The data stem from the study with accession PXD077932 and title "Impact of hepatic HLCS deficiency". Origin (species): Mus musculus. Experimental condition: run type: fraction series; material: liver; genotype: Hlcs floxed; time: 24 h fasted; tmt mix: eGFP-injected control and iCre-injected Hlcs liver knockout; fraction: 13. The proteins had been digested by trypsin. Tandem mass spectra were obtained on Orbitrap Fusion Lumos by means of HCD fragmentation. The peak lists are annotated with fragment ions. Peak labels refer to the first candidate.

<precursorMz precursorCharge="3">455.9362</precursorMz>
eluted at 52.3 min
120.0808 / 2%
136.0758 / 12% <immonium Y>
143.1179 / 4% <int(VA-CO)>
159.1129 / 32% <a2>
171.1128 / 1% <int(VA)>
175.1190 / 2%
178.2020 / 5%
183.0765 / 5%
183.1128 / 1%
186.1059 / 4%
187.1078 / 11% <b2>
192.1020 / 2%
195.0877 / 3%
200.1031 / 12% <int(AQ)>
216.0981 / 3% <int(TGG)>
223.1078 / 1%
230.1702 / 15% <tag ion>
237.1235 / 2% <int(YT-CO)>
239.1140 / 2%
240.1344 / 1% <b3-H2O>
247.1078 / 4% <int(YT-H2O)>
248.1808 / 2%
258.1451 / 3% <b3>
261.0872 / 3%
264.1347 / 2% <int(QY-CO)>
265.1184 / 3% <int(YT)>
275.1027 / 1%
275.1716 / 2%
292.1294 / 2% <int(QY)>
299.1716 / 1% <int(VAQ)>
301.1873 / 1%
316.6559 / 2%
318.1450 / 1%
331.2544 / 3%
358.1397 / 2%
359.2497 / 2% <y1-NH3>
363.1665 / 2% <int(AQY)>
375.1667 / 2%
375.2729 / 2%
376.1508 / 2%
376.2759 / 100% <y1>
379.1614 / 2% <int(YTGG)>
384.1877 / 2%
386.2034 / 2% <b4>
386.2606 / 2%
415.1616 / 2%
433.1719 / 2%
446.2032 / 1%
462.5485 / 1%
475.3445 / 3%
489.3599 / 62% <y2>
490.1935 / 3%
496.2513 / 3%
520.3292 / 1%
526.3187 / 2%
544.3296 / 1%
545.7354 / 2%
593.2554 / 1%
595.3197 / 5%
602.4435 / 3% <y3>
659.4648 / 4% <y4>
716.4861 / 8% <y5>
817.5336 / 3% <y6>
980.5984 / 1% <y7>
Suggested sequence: SVAQYTGGIIK[TMT6plex], probability 99%
Modifications: a TMT 6/10/11-plex tag on K11
Theoretical neutral mass: 1364.7867 Da
Mass error: +0.1 ppm
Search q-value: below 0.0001
Taxon: Mus musculus
Precursor neutral mass: 1364.787 Da